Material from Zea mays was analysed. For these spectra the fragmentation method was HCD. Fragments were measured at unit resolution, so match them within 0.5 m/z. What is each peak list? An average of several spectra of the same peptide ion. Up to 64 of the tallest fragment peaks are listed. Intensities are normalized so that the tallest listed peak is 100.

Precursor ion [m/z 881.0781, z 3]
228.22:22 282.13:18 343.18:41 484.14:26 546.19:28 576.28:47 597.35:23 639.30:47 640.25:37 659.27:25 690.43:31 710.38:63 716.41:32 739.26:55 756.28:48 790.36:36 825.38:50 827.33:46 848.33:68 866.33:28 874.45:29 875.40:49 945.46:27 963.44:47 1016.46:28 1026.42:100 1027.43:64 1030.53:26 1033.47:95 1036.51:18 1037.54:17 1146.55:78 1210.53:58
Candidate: VENQEGVANFDDILANSDAFM[Oxidation]VAR
Confidence: probable, 90%
Modified residues: oxidation on M21; Theoretical neutral mass: 2640.2126 Da; Cleavages seen: 8 of 23
Peak assignments: y5 (639.30), y6 (710.38), y7 (825.38), y9 (1026.42), y11 (1210.53), b3 (343.18), b7 (756.28), b8 (827.33), b13++ (716.41), b7-NH3 (739.26), precursor-H2O+++ (875.40), y9 M+1 (1027.43)